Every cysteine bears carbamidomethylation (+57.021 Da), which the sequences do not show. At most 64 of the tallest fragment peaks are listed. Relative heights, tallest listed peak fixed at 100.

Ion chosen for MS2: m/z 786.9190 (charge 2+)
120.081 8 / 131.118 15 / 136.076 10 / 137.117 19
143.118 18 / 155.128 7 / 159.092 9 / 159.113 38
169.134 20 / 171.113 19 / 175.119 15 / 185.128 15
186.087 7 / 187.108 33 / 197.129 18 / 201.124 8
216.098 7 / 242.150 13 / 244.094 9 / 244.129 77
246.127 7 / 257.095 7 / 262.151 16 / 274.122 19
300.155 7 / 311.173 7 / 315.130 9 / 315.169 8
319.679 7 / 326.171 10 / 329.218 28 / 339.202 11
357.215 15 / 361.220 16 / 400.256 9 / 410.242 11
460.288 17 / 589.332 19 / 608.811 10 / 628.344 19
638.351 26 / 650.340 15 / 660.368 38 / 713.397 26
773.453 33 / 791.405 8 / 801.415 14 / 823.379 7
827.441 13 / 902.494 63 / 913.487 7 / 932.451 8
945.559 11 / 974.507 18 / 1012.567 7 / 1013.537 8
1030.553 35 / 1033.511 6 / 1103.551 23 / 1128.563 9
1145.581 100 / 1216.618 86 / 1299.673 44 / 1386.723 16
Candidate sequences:
  SVGLAN[+0.9840]QELAEVVSR [firm]
Modified residues: deamidation on N6 | Formula: C66H113N19O25 | Theoretical neutral mass: 1571.8155 Da | Share of listed intensity explained: 63% | Bond coverage: 13 of 14 | From protein: Arginase-2, mitochondrial (ARG2, P78540) | Position in protein: 91-105 | Residues whose order the peaks leave open: S1-V2
Marked peaks:
- 143.118: internal GL-CO
- 159.113: a2
- 171.113: internal GL
- 175.119: y1
- 185.128: internal LA
- 187.108: b2
- 216.098: internal N[+0.9840]Q-CO
- 242.150: internal GLA
- 244.094: internal N[+0.9840]Q
- 244.129: b3
- 262.151: y2
- 300.155: internal LAN[+0.9840]
- 315.130: internal AN[+0.9840]Q
- 329.218: a4
- 339.202: b4-H2O
- 357.215: b4
- 361.220: y3
- 410.242: b5-H2O
- 460.288: y4
- 589.332: y5
- 608.811: y11^2+
- 660.368: y6
- 773.453: y7
- 902.494: y8
- 1030.553: y9
- 1128.563: y10-NH3
- 1145.581: y10
- 1216.618: y11
- 1386.723: y13

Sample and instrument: The sample comes from Homo sapiens. Experimental condition: material: prostate tissue, FFPE radical prostatectomy; extract: whole cell protein extract, FASP digest; method: super-SILAC spike-in, SAX fractionation, Q Exactive. Proteins were subjected to digestion with trypsin. Precursor fragmentation: HCD.